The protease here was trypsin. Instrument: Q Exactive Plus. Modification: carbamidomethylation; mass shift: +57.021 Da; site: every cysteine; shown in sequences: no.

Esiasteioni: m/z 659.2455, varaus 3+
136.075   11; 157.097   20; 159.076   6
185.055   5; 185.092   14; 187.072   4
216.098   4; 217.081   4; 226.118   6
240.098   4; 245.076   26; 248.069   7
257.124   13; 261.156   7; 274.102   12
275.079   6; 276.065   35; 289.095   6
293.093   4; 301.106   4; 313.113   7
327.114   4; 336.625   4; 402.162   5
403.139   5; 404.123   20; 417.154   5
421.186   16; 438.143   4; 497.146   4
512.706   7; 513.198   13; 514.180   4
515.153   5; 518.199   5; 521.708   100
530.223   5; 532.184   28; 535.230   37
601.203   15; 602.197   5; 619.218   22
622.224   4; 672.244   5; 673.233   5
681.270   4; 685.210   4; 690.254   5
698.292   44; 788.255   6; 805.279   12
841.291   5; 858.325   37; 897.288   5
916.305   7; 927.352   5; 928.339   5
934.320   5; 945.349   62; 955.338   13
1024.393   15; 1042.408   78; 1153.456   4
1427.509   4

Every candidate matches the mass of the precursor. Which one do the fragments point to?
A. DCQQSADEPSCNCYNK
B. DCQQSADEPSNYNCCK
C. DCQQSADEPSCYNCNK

C.

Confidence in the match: 99%
Peak annotations: y2 261.156 | y3 421.186 | y4 535.230 | y5 698.292 | y6 858.325 | y7 945.349 | y8 1042.408 | y8^2+ 521.708 | b2 276.065 | b3 404.123 | b4 532.184 | b5 619.218 | b6 690.254 | b7 805.279 | b8 934.320 | y4-17 518.199 | y5-17 681.270 | y6-17 841.291 | y7-18 927.352 | y8-18 1024.393 | y8-18^2+ 512.706 | y8-17^2+ 513.198 | y12-17 1427.509 | b4-17 515.153 | b5-18 601.203 | b6-18 672.244 | b7-17 788.255 | b8-18 916.305 | a2 248.069 | int(PS-28) 157.097 | int(SA) 159.076 | int(PS) 185.092 | int(AD) 187.072 | int(QS) 216.098 | int(DE-28) 217.081 | int(DE) 245.076 | int(QQ) 257.124 | int(SAD) 274.102 | int(NC) 275.079 | int(CQ) 289.095 | int(QSAD) 402.162 | int(CQQ) 417.154 | int(CYN) 438.143 | Y immonium 136.075